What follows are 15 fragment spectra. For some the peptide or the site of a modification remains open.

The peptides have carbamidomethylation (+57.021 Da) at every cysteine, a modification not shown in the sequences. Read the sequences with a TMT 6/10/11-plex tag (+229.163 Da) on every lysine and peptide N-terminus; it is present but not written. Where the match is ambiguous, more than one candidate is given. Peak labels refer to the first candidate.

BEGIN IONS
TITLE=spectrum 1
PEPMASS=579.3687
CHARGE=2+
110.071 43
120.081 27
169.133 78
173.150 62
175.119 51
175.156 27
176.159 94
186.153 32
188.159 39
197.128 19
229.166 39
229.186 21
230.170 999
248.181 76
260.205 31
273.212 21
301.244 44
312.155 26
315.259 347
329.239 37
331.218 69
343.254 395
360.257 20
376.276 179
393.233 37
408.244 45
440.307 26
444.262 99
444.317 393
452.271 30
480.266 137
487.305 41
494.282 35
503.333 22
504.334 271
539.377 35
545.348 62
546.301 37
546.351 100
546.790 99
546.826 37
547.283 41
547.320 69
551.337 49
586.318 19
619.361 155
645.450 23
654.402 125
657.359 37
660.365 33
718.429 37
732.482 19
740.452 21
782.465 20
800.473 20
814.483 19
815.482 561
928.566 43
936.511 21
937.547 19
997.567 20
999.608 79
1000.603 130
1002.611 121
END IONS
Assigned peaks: -
Rank 1: unassigned

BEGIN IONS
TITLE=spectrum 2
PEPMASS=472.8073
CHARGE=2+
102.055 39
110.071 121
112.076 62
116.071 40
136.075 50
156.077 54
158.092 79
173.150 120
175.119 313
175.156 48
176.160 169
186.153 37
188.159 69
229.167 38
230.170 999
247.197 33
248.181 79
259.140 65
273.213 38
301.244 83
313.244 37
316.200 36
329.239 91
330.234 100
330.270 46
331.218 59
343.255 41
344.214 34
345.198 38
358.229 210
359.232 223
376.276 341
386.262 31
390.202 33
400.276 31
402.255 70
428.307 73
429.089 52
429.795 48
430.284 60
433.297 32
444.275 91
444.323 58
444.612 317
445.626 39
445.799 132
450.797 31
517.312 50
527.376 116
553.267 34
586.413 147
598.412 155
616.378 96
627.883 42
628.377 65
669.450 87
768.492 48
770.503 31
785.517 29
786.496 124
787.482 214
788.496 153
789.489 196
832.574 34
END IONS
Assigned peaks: y1 at 175.12, y5 at 517.31, y6 at 616.38, b1 at 329.24, b2 at 428.31, b3 at 527.38, b4 at 598.41, b5 at 669.45, b6 at 770.50, y1-NH3 at 158.09, y2-NH3 at 259.14, a1 at 301.24, cleaved tag at 230.17
Rank 1: VVVAATR
Posterior probability: 0.90
Mods: only the fixed ones | Share of listed intensity explained: 34%

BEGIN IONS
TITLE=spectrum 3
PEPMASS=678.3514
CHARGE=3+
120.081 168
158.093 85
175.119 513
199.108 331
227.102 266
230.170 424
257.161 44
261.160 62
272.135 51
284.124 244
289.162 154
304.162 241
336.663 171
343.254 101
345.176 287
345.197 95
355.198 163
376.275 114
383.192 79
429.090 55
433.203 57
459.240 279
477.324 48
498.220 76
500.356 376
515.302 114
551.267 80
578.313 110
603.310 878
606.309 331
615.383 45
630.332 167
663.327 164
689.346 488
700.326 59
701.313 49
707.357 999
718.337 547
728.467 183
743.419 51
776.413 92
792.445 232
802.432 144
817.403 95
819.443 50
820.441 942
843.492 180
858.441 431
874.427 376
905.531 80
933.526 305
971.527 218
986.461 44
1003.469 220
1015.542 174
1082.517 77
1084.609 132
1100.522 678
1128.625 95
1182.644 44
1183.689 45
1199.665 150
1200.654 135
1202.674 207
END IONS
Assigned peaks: -
Rank 1: no reliable match

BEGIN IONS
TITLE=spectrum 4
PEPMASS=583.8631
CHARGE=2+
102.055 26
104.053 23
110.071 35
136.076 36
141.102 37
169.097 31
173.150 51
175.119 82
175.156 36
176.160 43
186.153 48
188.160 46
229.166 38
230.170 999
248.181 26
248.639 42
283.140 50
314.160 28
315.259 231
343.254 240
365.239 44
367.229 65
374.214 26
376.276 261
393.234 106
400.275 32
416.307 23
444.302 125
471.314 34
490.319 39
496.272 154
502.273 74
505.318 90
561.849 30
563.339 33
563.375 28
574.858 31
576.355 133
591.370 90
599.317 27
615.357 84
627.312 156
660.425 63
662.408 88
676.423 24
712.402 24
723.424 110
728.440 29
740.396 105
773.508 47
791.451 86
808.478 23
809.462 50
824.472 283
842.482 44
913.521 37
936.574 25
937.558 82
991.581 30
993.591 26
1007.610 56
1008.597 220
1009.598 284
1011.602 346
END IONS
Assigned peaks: -
Rank 1: unknown

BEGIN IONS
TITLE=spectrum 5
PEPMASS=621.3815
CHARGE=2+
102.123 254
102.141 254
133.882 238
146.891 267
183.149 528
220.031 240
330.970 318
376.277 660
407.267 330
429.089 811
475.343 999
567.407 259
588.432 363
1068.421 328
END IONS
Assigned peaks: -
Rank 1: unknown

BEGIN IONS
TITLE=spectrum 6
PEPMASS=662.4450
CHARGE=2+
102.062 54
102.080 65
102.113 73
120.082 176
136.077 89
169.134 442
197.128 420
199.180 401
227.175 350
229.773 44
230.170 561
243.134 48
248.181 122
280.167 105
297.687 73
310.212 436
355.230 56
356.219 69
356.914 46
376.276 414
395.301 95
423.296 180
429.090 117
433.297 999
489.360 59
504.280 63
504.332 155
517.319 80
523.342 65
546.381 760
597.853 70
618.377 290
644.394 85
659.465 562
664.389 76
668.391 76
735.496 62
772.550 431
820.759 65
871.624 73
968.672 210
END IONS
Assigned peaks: -
Rank 1: no confident match

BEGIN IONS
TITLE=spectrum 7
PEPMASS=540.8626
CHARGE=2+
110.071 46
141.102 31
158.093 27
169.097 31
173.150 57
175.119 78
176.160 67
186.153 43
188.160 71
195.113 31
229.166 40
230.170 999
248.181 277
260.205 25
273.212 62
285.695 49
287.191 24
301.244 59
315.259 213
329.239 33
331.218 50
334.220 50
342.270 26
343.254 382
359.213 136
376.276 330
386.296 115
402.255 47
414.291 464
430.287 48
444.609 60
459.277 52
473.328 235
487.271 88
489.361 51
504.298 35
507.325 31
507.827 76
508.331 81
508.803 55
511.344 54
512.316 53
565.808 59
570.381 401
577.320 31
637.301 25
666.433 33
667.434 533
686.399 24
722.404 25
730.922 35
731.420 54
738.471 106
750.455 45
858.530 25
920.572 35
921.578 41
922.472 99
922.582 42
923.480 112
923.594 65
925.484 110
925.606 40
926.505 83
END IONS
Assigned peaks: -
Rank 1: no reliable match

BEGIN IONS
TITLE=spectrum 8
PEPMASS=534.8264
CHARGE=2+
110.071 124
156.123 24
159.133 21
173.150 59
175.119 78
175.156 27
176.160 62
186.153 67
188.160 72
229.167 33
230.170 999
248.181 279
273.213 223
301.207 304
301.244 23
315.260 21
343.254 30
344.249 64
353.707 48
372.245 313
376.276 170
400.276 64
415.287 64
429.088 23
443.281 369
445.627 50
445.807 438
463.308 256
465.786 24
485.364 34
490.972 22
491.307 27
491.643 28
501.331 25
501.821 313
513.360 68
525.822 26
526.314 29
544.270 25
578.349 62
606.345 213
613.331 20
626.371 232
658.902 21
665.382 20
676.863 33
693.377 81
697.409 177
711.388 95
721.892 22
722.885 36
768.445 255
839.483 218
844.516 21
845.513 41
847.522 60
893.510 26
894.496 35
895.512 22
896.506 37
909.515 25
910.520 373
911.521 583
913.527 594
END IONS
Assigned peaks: -
Rank 1: unassigned

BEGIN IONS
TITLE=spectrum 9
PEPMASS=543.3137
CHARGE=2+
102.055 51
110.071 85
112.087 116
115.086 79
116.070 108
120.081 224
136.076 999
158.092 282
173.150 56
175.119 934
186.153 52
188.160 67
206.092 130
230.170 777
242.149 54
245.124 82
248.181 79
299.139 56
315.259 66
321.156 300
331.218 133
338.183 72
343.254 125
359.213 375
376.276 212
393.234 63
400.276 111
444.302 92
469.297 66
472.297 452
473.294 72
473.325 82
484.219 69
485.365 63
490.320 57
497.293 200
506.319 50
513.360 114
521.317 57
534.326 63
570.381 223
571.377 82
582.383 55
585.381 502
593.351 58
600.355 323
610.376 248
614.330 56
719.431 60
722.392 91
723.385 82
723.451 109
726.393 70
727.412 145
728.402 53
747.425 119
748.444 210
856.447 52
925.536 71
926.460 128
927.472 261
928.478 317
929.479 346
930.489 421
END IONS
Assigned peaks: -
Rank 1: unassigned

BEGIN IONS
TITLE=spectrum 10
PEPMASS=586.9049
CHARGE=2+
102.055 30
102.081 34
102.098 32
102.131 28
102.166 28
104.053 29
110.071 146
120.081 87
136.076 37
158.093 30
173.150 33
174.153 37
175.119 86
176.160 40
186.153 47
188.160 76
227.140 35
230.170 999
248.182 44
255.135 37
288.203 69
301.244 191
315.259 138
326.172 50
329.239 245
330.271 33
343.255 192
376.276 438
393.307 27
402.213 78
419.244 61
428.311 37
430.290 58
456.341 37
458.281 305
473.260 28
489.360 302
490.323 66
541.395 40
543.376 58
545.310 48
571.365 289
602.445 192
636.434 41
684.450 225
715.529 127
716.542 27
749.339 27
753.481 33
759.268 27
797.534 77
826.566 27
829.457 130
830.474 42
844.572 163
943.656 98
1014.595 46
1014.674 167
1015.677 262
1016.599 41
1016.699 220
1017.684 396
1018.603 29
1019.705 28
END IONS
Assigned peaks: -
Rank 1: no confident match

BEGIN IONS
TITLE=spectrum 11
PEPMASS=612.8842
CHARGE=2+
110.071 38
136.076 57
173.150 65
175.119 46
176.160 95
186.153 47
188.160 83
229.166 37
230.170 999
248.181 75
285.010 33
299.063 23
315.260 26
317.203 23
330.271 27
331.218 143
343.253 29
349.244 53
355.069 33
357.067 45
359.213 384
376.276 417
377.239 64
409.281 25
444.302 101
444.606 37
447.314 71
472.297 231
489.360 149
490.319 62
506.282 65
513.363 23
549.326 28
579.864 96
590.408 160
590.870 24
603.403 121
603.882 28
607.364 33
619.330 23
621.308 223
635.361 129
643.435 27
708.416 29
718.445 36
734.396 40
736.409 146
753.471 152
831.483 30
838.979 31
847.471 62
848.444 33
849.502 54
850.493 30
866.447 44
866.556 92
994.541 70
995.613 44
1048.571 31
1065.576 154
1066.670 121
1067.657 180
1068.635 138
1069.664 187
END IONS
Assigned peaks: -
Rank 1: unknown

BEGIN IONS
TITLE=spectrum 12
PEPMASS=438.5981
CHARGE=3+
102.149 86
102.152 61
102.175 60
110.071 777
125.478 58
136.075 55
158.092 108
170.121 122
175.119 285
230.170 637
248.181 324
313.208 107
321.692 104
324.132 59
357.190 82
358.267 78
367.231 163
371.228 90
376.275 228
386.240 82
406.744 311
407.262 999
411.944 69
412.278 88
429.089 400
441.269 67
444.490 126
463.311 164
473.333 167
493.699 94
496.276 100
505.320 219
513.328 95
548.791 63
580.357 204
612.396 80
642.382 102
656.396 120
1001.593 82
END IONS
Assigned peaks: -
Rank 1: unassigned

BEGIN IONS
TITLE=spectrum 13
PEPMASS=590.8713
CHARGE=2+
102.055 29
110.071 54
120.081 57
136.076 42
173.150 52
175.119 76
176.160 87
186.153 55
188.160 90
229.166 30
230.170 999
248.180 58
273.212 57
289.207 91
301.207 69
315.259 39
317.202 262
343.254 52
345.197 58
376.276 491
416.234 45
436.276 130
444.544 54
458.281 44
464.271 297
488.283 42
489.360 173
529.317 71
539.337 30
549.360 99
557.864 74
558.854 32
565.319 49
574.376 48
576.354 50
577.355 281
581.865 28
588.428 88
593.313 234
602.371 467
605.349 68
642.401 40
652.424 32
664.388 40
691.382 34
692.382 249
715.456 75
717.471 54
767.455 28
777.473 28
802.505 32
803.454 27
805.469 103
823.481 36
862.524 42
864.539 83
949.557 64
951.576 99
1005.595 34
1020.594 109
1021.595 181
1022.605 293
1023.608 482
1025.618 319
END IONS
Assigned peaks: -
Rank 1: no reliable match

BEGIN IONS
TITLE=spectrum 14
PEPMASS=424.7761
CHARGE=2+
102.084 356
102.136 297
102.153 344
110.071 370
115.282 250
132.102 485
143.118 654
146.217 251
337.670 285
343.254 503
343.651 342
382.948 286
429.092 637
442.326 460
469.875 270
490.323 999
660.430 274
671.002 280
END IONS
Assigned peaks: -
Rank 1: not identified

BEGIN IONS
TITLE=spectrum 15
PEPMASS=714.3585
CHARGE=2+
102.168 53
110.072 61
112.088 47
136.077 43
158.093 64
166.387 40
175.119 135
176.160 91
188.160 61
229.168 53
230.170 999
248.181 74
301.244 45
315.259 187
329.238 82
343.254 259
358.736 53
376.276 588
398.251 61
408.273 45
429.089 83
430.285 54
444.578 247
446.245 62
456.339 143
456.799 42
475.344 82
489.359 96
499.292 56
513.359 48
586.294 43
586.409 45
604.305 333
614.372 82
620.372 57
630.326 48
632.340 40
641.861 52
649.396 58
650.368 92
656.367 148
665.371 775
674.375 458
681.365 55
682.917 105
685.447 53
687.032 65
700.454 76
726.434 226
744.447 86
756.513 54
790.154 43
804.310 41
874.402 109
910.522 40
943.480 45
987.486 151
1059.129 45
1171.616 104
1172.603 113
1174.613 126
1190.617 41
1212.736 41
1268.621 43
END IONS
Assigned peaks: -
Rank 1: not identified

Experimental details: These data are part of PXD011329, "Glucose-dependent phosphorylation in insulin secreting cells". The biological material was derived from Rattus norvegicus. The proteins underwent trypsin digestion. The data come from LTQ Orbitrap Elite.